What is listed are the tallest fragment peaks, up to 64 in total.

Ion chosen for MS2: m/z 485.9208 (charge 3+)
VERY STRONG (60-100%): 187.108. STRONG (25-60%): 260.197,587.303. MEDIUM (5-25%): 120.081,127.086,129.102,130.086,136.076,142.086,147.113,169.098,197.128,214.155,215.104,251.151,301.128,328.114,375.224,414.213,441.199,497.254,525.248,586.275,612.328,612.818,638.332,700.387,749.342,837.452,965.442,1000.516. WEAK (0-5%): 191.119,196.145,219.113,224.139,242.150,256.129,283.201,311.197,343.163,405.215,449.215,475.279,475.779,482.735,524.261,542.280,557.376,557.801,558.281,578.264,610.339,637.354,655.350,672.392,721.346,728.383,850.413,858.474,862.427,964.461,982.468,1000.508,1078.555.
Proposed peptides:
1. DVQLYHLPDDLK (prob. 0.99)
Chemical formula: C66H102N16O21
Theoretical neutral mass: 1454.7405 Da
Bonds covered: 9 of 11
Order taken from the database: D1-V2, P8-D9
Peak identities: 147.113 y1+, 260.197 y2+, 375.224 y3+, 587.303 y5+, 700.387 y6+, 837.452 y7+, 1000.508 y8+, 215.104 b2+, 343.163 b3+, 129.102 y1-H2O+, 130.086 y1-NH3+, 612.328 y10-H2O++, 612.818 y10-NH3++, 187.108 a2+, 728.383 p++, 214.155 int QL-CO, 242.150 int QL, 251.151 int HL, 301.128 int YH, 328.114 int PDD, 405.215 int QLY, 414.213 int LYH, 441.199 int LPDD, 136.076 immonium Y

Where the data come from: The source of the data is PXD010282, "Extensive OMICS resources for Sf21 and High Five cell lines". Species in the dataset: Spodoptera frugiperda and Trichoplusia ni. Sample details: strain: High Five; material: cells; extract: tryptic peptides, high pH reversed-phase prefractionated; method: MaxQuant Andromeda peak list, HCD FTMS. Cleavage enzyme: trypsin. Note that fragments of known charge are reported as if singly charged.